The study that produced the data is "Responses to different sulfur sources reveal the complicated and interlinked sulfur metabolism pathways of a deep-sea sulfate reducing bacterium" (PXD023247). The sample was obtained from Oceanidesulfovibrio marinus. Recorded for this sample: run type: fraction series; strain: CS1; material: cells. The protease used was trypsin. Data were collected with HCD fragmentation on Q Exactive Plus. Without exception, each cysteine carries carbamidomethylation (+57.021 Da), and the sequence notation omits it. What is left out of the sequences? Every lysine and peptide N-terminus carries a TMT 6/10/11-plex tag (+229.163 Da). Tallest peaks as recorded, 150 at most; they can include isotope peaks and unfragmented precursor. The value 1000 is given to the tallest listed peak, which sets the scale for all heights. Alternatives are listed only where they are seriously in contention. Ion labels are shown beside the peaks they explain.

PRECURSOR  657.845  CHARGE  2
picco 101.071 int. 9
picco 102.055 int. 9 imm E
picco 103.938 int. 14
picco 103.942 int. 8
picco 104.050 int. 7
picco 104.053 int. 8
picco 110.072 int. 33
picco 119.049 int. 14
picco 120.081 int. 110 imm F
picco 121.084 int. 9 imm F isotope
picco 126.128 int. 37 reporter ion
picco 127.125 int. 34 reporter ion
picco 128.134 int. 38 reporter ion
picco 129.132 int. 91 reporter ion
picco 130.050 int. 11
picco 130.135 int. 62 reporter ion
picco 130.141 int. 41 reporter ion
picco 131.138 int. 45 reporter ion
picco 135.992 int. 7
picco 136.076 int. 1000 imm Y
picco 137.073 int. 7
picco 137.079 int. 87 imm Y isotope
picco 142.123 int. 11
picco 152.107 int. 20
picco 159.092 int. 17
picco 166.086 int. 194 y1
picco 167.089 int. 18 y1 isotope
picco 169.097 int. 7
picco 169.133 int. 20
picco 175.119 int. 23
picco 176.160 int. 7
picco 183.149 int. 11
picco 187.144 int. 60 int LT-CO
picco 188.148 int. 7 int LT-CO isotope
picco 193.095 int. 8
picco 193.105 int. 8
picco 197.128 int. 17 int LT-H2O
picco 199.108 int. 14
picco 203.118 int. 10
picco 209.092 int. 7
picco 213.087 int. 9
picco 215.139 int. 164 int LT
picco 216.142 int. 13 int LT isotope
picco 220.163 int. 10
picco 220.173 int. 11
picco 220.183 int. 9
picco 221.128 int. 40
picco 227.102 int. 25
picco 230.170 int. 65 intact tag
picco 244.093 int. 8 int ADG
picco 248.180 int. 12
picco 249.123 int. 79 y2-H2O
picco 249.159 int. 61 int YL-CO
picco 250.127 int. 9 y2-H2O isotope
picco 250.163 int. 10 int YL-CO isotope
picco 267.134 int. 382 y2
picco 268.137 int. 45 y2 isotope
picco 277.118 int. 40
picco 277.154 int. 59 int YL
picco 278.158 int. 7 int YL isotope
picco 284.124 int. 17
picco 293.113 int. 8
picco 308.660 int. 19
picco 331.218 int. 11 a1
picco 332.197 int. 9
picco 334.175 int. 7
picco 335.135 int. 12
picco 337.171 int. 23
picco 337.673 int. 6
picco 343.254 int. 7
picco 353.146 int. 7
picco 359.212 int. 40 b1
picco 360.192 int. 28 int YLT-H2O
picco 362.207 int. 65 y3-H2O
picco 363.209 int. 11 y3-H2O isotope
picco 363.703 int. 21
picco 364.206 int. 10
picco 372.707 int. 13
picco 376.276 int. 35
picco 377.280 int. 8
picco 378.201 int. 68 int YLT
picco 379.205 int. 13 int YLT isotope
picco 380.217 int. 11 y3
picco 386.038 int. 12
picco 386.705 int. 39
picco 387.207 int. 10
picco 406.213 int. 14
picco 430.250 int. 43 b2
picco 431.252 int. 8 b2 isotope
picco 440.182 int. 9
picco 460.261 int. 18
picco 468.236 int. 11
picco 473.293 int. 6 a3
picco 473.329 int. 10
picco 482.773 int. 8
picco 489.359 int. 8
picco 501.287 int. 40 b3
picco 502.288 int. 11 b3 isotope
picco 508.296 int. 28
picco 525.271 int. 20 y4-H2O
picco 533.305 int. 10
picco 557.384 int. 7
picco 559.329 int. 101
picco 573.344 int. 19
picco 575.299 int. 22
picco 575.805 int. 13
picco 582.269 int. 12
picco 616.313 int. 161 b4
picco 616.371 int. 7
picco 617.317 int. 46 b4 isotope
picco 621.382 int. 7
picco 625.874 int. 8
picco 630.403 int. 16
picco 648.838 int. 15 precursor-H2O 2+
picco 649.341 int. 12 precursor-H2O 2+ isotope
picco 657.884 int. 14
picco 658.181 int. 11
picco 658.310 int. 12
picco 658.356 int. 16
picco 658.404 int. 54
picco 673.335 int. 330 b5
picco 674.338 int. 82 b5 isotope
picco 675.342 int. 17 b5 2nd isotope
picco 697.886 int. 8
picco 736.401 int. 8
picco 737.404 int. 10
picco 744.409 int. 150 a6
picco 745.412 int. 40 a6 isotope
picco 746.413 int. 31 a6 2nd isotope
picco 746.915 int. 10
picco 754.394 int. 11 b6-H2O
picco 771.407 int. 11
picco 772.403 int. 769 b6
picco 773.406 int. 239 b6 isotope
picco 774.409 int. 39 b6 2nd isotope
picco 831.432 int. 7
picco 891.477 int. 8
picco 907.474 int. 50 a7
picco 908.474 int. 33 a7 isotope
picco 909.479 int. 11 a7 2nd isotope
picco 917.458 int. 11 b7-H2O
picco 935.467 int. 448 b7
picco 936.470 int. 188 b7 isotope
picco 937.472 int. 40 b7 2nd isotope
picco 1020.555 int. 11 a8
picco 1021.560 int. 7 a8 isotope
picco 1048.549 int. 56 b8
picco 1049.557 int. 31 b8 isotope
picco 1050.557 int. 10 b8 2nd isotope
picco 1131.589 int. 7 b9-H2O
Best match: EAADGVYLTF
Confidence in the match: 0.99
Next best: none in contention
Calculated monoisotopic mass: 1313.6706 Da; Organism: Oceanidesulfovibrio marinus; Measured neutral mass: 1313.675 Da; Specificity: one end was not made by the enzyme